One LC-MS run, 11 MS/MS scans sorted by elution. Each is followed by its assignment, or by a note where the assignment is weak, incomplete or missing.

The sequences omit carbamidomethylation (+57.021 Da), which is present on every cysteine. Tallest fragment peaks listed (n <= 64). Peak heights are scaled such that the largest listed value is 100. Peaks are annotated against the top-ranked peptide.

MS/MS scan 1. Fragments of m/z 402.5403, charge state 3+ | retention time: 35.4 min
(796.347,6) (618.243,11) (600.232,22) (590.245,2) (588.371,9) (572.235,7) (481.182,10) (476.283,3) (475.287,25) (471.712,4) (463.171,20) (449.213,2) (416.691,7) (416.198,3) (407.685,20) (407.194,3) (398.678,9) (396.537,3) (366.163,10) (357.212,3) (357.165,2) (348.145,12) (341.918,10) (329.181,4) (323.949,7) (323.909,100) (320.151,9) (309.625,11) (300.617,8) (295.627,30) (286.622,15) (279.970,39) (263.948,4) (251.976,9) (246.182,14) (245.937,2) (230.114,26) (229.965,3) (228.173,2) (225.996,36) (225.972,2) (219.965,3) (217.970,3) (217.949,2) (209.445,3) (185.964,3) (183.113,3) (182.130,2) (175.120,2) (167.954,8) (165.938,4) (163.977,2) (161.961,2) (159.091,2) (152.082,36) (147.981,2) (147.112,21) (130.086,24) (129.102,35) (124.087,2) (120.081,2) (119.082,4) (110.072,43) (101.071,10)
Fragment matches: 147.112 y1, 246.182 y2, 475.287 y4, 588.371 y5, 481.182 b3, 618.243 b4, 309.625 b4++, 416.691 b6++, 129.102 y1-H2O, 130.086 y1-NH3, 228.173 y2-H2O, 357.212 y3-NH3, 348.145 b2-H2O, 463.171 b3-H2O, 600.232 b4-H2O, 300.617 b4-H2O++, 357.165 b5-H2O++, 407.685 b6-H2O++, 471.712 b7-H2O++, 152.082 a1, 590.245 a4, 396.537 prec-H2O+++, 230.114 int(TQ), 329.181 int(TQV), 101.071 immonium Q, 110.072 immonium H, 159.091 immonium W
Leading candidate: [Acetyl]-HWDHLTQVK
Probability: 80%
Alternatives: none

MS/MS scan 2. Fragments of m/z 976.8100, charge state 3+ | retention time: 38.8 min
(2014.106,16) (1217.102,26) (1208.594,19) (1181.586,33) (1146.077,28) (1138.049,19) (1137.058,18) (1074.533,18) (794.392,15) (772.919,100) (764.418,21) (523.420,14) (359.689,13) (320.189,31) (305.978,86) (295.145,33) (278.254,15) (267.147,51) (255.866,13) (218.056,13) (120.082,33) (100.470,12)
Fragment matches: 320.189 y6++, 772.919 y15++, 1146.077 y25++, 1181.586 y26++, 1217.102 y27++, 295.145 b2, 764.418 y15-NH3++, 1137.058 y25-H2O++, 1208.594 y27-NH3++, 267.147 a2, 120.082 immonium F
Leading candidate: FFEAAAGSGSSAGAGDGAGPQRLPEPGGRPR picked at isotope +1
Probability: 60%
Alternatives: none

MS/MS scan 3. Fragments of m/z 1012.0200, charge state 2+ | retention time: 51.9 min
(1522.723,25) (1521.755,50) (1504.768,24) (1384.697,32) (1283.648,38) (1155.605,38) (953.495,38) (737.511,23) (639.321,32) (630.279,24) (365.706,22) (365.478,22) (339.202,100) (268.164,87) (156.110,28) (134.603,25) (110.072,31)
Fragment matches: 630.279 y4, 953.495 y7, 1155.605 y9, 1283.648 y10, 1384.697 y11, 1521.755 y12, 268.164 b2, 339.202 b3, 639.321 b5, 1504.768 b13-H2O, 110.072 immonium H
Leading candidate: [Delta:H(2)C(2)]-LQAYHTQTTPLIEYYR
Probability: 85%
Alternatives: none
Matched intensity: 77%

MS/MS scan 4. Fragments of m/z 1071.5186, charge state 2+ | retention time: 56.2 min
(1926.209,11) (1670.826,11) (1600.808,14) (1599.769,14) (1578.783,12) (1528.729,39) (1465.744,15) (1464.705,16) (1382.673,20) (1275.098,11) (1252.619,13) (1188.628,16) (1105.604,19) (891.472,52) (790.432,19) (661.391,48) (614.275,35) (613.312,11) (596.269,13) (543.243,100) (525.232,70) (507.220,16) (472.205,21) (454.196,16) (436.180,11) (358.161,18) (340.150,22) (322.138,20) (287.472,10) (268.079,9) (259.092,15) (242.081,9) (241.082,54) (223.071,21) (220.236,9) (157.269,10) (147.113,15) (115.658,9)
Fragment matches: 147.113 y1, 661.391 y6, 790.432 y7, 891.472 y8, 1105.604 y10, 1528.729 y13, 1599.769 y14, 1670.826 y15, 259.092 b2, 358.161 b3, 472.205 b4, 543.243 b5, 614.275 b6, 241.082 b2-H2O, 340.150 b3-H2O, 454.196 b4-H2O, 525.232 b5-H2O, 596.269 b6-H2O
Leading candidate: [Acetyl]-ESVNAAFEM[Oxidation]TLTEGSKLEK
Probability: 90%
Alternatives: none
Matched intensity: 69%

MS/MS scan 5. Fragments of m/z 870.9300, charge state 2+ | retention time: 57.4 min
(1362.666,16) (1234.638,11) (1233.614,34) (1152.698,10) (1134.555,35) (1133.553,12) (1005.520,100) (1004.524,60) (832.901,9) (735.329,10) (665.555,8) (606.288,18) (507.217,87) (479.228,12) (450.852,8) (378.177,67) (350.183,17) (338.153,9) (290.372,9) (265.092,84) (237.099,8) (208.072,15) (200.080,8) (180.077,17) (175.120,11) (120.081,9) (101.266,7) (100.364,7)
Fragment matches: 175.120 y1, 1005.520 y9, 1134.555 y10, 1233.614 b12, 1362.666 b13, 120.081 immonium F
Leading candidate: AHGLEVEPSALEQ[Deamidated]GFR
Probability: 70%
Alternatives: none

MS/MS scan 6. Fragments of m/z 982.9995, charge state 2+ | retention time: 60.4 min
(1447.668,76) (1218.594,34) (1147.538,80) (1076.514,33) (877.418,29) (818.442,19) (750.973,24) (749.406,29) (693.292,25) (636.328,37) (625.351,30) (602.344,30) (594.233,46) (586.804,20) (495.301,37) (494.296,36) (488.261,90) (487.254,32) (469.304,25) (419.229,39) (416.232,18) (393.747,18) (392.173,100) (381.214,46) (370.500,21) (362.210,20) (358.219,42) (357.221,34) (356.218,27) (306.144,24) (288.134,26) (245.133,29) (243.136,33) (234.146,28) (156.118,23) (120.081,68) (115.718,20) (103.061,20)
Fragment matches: 392.173 y3, 594.233 y5, 693.292 y6, 877.418 y8, 1076.514 y10, 1147.538 y11, 1218.594 y12, 1447.668 y14, 306.144 b3, 419.229 b4, 818.442 b8, 288.134 b3-H2O, 362.210 int(TFL), 120.081 immonium F
Leading candidate: GTFLVTQAAAQALVSN[Deamidated]GCR
Probability: 98%
Alternatives: none
Matched intensity: 45%

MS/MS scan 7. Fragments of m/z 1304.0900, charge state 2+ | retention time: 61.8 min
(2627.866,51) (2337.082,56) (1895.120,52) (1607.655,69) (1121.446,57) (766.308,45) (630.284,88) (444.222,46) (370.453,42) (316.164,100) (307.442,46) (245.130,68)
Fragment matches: 1121.446 y9, 1607.655 y13, 245.130 b2, 316.164 b3, 444.222 b5, 630.284 b7
Leading candidate: [Delta:H(2)C(2)]-AFAAGADIKEMQNLSFQDCYSSK
Probability: 40%
Alternatives: none

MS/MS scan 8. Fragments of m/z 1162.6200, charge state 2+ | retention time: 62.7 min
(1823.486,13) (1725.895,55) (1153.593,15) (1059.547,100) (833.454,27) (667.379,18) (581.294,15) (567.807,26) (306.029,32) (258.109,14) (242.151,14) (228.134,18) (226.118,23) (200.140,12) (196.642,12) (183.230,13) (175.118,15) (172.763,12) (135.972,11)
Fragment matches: 175.118 y1, 833.454 y7, 1059.547 y9, 1725.895 y15, 228.134 b2, 581.294 b5-NH3, 200.140 a2, 1153.593 prec-NH3++, 226.118 int(PQ), 242.151 int(IQ), 258.109 int(QE), 667.379 int(PQLSLQ)
Leading candidate: QVIQEPQLSLQPEPVFTVDR picked at isotope +1
Probability: 90%
Alternatives: none
Matched intensity: 73%

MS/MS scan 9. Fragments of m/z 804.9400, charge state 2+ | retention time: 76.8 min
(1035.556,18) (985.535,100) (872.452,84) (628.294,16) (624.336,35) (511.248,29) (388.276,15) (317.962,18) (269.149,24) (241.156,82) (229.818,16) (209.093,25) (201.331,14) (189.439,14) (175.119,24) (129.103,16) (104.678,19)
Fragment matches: 175.119 y1, 872.452 y7, 985.535 y8, 269.149 b2, 511.248 b4, 624.336 b5, 241.156 a2
Leading candidate: [Delta:H(2)C(2)]-ELQNLIQELQQAR
Probability: 40%
Alternatives: none

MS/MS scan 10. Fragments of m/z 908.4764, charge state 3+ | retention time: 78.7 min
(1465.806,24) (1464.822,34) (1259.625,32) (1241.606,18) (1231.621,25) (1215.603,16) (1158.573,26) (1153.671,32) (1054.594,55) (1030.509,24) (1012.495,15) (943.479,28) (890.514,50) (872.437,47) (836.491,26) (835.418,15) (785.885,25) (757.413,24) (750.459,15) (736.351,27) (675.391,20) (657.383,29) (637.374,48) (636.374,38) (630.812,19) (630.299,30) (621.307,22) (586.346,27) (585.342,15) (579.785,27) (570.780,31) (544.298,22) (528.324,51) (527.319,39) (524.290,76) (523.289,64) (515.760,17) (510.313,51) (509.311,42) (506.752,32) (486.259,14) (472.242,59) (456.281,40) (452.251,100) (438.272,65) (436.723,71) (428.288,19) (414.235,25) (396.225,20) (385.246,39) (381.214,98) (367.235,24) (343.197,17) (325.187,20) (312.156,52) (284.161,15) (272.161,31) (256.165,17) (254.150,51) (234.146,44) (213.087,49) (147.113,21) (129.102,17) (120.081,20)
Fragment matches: -
Leading candidate: no confident match

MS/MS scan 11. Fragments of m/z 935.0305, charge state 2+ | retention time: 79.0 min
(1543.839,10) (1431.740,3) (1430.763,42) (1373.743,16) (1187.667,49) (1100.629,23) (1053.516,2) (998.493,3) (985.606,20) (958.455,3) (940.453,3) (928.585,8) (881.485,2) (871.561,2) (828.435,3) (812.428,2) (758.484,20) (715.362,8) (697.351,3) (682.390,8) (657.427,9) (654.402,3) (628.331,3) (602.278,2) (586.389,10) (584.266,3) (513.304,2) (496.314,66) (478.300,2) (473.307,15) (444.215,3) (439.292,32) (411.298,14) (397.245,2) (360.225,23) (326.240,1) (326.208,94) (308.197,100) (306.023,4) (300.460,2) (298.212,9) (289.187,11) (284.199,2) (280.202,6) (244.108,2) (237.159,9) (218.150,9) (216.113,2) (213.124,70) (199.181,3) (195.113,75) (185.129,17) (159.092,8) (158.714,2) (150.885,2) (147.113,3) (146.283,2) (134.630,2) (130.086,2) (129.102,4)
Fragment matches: 147.113 y1, 218.150 y2, 289.187 y3, 360.225 y4, 473.307 y5, 586.389 y6, 657.427 y7, 758.484 y8, 871.561 y9, 928.585 y10, 985.606 y11, 1100.629 y12, 1187.667 y13, 1373.743 y14, 1430.763 y15, 1543.839 y16, 213.124 b2, 326.208 b3, 439.292 b4, 496.314 b5, 682.390 b6, 998.493 b10, 129.102 y1-H2O, 130.086 y1-NH3, 195.113 b2-H2O, 308.197 b3-H2O, 478.300 b5-H2O, 185.129 a2, 298.212 a3, 411.298 a4, 654.402 a6, 216.113 int(GW-CO), 244.108 int(GW), 284.199 int(LLG), 159.092 immonium W
Leading candidate: [Delta:H(2)C(2)]-VSLLGWSDGGITALIAAAK
Probability: 90%
Alternatives: none
Matched intensity: 91%

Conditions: The sample under study is from Homo sapiens. Sample conditions: run type: fraction series; material: kidney cortex biopsy, pooled; fraction: gel slice 18. enzyme=trypsin. What were the spectra measured on? Q Exactive HF.